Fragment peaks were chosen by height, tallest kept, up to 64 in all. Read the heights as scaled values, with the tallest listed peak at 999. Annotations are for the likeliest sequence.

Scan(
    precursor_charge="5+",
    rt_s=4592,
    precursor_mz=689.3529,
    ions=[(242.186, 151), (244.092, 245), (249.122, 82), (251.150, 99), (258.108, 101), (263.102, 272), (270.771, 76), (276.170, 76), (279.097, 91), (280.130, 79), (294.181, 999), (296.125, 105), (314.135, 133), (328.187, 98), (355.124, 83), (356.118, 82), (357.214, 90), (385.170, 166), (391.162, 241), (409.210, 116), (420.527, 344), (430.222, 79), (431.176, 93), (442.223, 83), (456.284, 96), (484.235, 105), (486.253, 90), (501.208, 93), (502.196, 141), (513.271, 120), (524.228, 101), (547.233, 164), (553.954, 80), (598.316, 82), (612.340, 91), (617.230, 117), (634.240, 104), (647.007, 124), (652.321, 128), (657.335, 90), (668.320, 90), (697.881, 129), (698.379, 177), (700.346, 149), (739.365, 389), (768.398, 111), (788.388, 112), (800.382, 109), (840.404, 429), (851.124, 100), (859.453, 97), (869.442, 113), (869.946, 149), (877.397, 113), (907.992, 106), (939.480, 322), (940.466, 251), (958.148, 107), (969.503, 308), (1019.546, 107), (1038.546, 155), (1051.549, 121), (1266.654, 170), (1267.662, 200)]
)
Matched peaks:
294.18 → y_2 +FK
409.21 → y_3 +D
524.23 → y_4 +D
652.32 → y_5 +K
739.37 → y_6 +S
840.40 → y_7 +T
939.48 → y_8 +V
1038.55 → y_9 +V
1266.65 → y_11 +DL
697.88 → y_12 2+ +K
869.44 → y_15 2+ +DDI
969.50 → y_17 2+ +SL
263.10 → b_2 +FD
391.16 → b_3 +Q
634.24 → b_5 +EN
668.32 → b_11 2+
276.17 → y_2-H2O
502.20 → b_4-H2O
617.23 → b_5-NH3
242.19 → internal LK
244.09 → internal DQ
258.11 → internal QE
296.13 → internal PSE-H2O
314.14 → internal PSE
328.19 → internal DLV
357.21 → internal DIK
385.17 → internal PSEA
431.18 → internal SLDD
456.28 → internal KDLV
698.38 → y_12 2+ isotope
869.95 → y_15 2+ isotope
1267.66 → y_11 isotope
First choice: FDQENFLKPSEAVSLDDIKDLVVTSKDDFK 0.99
Modified residues: none | Error: +2.6 ppm | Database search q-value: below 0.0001 | Order not shown by the fragments: F1-D2, E4-N5, F6-E11, A12-V13, S14-L15, D16-I18, D20-L21, F29-K30

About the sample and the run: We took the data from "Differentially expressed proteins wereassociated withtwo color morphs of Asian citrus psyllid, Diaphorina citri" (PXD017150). Biological source: Diaphorina citri. Protease used: trypsin. The spectra were recorded on Q Exactive.